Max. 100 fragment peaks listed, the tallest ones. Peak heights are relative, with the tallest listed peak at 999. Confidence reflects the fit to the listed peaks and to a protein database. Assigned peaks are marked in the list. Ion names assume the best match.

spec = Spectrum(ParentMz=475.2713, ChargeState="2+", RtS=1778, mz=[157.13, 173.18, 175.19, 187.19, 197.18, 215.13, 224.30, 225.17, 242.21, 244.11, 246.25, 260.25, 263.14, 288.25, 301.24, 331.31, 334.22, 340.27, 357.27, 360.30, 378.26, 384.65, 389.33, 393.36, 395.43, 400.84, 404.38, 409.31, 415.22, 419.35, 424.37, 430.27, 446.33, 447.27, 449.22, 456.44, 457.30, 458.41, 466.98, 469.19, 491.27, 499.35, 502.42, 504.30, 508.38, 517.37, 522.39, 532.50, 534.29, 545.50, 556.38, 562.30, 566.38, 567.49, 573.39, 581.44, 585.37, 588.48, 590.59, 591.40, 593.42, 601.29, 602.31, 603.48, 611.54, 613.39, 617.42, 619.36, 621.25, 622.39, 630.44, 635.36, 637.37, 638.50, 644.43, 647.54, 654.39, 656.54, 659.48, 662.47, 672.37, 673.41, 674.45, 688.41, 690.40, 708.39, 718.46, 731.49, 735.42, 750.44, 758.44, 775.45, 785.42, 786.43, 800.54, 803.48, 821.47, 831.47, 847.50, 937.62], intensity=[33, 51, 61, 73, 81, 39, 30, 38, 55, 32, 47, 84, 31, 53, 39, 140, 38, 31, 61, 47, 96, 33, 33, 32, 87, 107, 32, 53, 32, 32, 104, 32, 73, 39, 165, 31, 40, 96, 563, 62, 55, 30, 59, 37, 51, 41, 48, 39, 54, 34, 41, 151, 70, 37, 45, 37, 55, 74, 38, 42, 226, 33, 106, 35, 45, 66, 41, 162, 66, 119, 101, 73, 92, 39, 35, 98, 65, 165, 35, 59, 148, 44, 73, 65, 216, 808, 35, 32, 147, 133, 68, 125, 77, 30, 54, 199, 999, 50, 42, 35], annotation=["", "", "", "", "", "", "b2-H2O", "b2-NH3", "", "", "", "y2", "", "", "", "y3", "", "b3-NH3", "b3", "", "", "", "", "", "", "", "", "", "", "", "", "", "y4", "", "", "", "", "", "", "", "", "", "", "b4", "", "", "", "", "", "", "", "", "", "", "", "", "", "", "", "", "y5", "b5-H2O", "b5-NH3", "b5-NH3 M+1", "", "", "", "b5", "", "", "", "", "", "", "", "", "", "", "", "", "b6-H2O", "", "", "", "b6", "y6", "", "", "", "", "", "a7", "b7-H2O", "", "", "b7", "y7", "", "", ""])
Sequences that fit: {"KLDFDALK": 0.99}
Modified residues: none
Elemental formula: C44H72N10O13
Bond coverage: 7 of 7
Neutral mass: 948.528 Da
Residues the ladder does not order: none

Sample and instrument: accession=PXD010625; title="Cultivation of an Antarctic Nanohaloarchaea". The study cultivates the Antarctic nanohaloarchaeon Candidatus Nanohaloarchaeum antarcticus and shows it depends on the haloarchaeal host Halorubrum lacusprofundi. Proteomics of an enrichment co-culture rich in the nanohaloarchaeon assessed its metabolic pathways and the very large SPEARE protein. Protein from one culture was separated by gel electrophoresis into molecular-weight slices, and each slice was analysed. Recorded for this sample: run type: fraction series; organism: Candidatus Nanohaloarchaeum antarcticus with Halorubrum lacusprofundi (enrichment co-culture); material: cells (whole cell protein extract); extract: SDS-PAGE gel slice, in-gel trypsin digest; fraction: gel slice 52-95 kDa. Digestion: trypsin. MS instrument: Orbitrap Fusion Lumos. Fragment tolerance: 0.5 m/z.